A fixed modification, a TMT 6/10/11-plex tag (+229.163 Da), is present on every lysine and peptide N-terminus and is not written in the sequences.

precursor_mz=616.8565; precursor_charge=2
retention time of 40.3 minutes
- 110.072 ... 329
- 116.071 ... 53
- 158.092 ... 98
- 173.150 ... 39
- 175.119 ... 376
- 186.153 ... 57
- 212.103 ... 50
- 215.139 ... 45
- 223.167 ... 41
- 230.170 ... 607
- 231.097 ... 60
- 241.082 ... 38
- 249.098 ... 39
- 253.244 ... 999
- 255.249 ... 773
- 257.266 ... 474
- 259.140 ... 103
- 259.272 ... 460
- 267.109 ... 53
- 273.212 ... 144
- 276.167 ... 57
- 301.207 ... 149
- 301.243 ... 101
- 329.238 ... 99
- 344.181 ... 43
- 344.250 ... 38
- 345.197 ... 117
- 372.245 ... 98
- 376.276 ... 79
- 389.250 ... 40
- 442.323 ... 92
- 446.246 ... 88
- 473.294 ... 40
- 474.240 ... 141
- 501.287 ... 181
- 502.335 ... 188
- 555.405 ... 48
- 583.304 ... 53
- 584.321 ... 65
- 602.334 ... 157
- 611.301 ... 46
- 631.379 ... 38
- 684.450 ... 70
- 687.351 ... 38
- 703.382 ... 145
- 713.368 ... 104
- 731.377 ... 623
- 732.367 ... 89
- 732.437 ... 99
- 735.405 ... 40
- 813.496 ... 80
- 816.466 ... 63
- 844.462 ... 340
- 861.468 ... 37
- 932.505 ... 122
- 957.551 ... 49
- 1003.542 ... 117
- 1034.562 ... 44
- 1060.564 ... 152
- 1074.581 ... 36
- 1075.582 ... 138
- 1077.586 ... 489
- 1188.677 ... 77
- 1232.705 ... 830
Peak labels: 175.12: y(1) +R, 276.17: y(2) +T, 389.25: y(3) +L, 502.34: y(4) +L, 631.38: y(5) +E, 861.47: y(7) +ET, 932.51: y(8) +A, 301.21: b(1) +A, 372.25: b(2) +A, 501.29: b(3) +E, 602.33: b(4) +T, 731.38: b(5) +E, 844.46: b(6) +L, 957.55: b(7) +L, 158.09: y(1)-NH3, 259.14: y(2)-NH3, 584.32: b(4)-H2O, 713.37: b(5)-H2O, 273.21: a(1), 344.25: a(2), 473.29: a(3), 703.38: a(5), 816.47: a(6), 1232.71: precursor, 344.18: internal TEL, 230.17: tag ion
Ranking:
1. AAETELLTR, 0.99
Modified residues: only the fixed ones
Calculated monoisotopic mass: 1231.6975 Da
Bonds covered: 8 of 8
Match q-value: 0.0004
Protein: NAD(P)-binding domain-containing protein (KIW84_051155, A0A9D5ADC7)
Residues: 188-196
Species: Pisum sativum
Stretches of unproven order: none

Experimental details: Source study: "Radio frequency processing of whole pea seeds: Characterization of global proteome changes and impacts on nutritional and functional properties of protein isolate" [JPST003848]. The sample was sourced from Lathyrus oleraceus subsp. oleraceus. Experimental condition: material: seed protein isolate. Digestion was done with trypsin. Acquisition was done on Q Exactive.